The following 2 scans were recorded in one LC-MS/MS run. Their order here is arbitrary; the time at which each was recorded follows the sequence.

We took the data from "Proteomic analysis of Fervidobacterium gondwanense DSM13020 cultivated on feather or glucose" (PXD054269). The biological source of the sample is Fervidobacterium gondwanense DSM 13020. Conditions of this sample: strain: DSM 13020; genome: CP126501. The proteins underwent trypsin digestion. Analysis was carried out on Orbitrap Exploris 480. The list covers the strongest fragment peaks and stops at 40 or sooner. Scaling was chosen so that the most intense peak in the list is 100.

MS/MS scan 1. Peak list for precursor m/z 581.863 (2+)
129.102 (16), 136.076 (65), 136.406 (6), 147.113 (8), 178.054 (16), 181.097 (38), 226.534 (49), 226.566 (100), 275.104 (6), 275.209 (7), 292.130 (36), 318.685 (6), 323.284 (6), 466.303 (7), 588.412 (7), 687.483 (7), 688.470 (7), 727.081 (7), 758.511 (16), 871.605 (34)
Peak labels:
129.102: y1-H2O
136.076: Y immonium
147.113: y1
275.104: b2-NH3
275.209: y2
292.130: b2
588.412: y5
687.483: y6
758.511: y7
871.605: y8
Suggested sequence: YQLAVSLLKK
Reliability: confident
Not ruled out: -
Eluted at 51.7 min

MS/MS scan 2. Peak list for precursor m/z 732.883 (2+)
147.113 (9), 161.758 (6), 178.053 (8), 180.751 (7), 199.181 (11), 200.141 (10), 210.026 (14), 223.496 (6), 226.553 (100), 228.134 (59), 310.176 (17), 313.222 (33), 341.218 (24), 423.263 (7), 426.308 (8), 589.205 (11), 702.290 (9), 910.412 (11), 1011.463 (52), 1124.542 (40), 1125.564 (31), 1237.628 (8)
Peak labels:
147.113: y1
200.141: a3
228.134: b3
310.176: y2
313.222: a4
341.218: b4
423.263: y3
910.412: y7
1011.463: y8
1124.542: y9
1237.628: y10
Suggested sequence: GGLILTNDEEIYK
Reliability: confident
Not ruled out: -
Eluted at 64.1 min